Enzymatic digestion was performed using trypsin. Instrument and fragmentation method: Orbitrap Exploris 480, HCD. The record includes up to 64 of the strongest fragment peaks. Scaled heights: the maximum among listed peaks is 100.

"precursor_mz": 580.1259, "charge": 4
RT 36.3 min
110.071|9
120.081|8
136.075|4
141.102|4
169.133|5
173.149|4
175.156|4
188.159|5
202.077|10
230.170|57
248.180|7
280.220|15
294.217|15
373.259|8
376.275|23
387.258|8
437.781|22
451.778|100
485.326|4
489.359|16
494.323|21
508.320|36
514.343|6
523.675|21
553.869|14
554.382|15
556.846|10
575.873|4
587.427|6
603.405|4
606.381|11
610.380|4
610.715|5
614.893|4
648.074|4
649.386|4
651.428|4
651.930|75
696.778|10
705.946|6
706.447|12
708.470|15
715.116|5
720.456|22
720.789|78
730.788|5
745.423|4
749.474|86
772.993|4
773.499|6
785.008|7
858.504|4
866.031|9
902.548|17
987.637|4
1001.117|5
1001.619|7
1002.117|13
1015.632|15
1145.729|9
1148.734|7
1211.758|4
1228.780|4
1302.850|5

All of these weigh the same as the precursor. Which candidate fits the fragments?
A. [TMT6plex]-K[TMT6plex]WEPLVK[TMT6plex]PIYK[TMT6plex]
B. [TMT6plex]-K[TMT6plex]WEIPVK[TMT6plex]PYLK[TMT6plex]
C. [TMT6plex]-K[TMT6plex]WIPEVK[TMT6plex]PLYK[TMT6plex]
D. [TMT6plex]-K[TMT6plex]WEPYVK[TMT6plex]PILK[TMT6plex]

Answer: B

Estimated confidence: 0.99
Peak assignments: Y immonium = 136.075, tag ion = 230.170, b1++ = 294.217, y1+ = 376.275, b2++ = 387.258, b3++ = 451.778, y2+ = 489.359, b4++ = 508.320, b7+++ = 523.675, y5++ = 553.869, internal PVK[TMT6plex] = 554.382, b5++ = 556.846, p-NH3++++ = 575.873, b1+ = 587.427, y6++ = 603.405, b6++ = 606.381, b9+++ = 610.380, b9+++ 13C = 610.715, b10+++ = 648.074, y7++ = 651.930, y8++ = 708.470, y4+ = 749.474, y9++ = 772.993, b2+ = 773.499, b7++ = 785.008, y10++ = 866.031, b3+ = 902.548, a4+ = 987.637, b4+ = 1015.632, b6+ = 1211.758, y7+ = 1302.850